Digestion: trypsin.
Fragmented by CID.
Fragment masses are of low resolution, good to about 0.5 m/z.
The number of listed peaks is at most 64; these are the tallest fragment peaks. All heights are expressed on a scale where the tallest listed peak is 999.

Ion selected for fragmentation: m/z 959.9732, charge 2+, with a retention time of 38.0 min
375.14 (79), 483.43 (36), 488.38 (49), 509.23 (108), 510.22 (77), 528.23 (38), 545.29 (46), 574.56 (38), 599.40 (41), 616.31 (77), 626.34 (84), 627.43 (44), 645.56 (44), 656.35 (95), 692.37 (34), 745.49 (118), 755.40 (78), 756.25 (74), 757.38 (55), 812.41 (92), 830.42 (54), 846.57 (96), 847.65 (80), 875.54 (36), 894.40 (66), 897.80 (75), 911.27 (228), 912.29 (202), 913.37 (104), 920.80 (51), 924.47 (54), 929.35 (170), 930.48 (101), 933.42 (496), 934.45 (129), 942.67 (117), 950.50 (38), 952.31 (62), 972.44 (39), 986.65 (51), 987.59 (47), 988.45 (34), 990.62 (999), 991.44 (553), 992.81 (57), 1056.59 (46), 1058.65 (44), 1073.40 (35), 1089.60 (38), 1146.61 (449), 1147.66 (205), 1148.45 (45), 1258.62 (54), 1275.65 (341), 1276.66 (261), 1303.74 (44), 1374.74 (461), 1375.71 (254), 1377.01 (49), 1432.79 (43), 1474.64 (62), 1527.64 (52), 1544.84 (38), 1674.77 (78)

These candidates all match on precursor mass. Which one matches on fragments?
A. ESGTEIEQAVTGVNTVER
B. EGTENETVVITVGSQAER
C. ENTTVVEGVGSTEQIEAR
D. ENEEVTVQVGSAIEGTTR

C: ENTTVVEGVGSTEQIEAR. Ion types: b and y; matched: 3 for A, 3 for B, 18 for C and 2 for D.

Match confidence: 0.99
Matched peaks: 375.14 (y3), 488.38 (y4), 528.23 (b5-NH3), 545.29 (b5), 599.40 (y5-NH3), 626.34 (b6-H2O), 745.49 (y6), 755.40 (b7-H2O), 812.41 (b8-H2O), 830.42 (b8), 846.57 (y7), 929.35 (b9), 930.48 (b9 isotope), 933.42 (y8), 934.45 (y8 isotope), 972.44 (y9-H2O), 986.65 (b10), 990.62 (y9), 991.44 (y9 isotope), 1056.59 (b11-NH3), 1073.40 (b11), 1089.60 (y10), 1146.61 (y11), 1147.66 (y11 isotope), 1258.62 (y12-NH3), 1275.65 (y12), 1276.66 (y12 isotope), 1303.74 (b13), 1374.74 (y13), 1375.71 (y13 isotope), 1527.64 (b15-NH3), 1544.84 (b15)